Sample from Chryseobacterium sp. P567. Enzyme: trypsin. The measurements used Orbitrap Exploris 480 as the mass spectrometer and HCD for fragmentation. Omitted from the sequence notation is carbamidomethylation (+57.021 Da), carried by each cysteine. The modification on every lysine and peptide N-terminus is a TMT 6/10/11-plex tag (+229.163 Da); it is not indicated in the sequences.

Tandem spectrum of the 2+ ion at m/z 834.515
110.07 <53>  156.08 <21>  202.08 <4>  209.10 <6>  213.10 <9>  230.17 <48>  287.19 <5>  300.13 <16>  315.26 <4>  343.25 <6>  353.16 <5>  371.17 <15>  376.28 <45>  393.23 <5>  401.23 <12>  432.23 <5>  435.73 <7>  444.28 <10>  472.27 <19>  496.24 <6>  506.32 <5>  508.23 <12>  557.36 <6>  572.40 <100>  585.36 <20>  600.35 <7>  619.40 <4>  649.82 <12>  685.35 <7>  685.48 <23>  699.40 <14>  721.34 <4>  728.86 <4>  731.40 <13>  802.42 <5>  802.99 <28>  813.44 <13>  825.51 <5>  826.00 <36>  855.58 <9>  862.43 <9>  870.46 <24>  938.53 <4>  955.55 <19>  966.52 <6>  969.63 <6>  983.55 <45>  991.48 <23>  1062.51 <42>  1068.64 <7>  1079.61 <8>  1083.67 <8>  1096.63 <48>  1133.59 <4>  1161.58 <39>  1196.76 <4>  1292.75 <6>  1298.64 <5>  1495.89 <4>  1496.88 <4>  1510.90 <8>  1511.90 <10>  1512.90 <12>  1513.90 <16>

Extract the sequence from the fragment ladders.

With a charge of 2+, the precursor at m/z 834.515 amounts to 1667.015 Da as a neutral molecule.

y series from the C-terminal end, starting value H2O + H+ (19.018):
y1 376.28: +357.26 = K(+229.16)
y3 572.40: +196.12 = a gap that may be P + V (this step gives no order)
y4 685.48: +113.08 = L/I
y6 855.58: +170.10 = a gap that may be A + V, or G + L/I (this step gives no order)
y7 969.63: +114.05 = N
y8 1083.67: +114.04 = N
y9 1196.76: +113.09 = L/I
Whole peptide (MH+) minus the last y ion: 471.26 = a gap that may be N + Q, after taking off the terminal +229.16 (this step gives no order)

For the b series, read from the N-terminus and start from a proton (1.007):
b1 287.19: +286.18 = G with the terminal +229.16
b2 401.23: +114.04 = N
b3 472.27: +71.04 = A
b4 585.36: +113.09 = L/I
b5 699.40: +114.04 = N
b6 813.44: +114.04 = N
b7 870.46: +57.02 = G
b8 983.55: +113.09 = L/I
b9 1096.63: +113.08 = L/I
b11 1292.75: +196.12 = a gap that may be P + V (this step gives no order)
Gap from the last b ion to MH+ - H2O: 357.26 = K(+229.16)

Together the steps give GNALNNGLL[196.12]K, with each open stretch written as its mass. Mass does not tell L from I, so L stands for either.

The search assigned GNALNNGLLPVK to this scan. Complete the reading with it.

PV weighs 196.121, for the gap of 196.12.
Total: 1667.014 Da calculated, 1667.015 Da from the precursor.

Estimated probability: 99%
Peak assignments: 572.40 y3+ | 230.17 intact tag | 1096.63 b9+ | 376.28 y1+ | 983.55 b8+ | 826.00 precursor-NH3++ | 870.46 b7+ | 685.48 y4+ | 585.36 b4+ | 472.27 b3+ | 955.55 a8+ | 699.40 b5+ | 813.44 b6+ | 401.23 b2+ | 444.28 a3+ | 855.58 y6+ | 1083.67 y8+ | 1079.61 b9-NH3+ | 1068.64 a9+ | 966.52 b8-NH3+ | 1292.75 b11+ | 557.36 a4+ | 969.63 y7+ | 825.51 precursor-H2O++ | 287.19 b1+ | 1196.76 y9+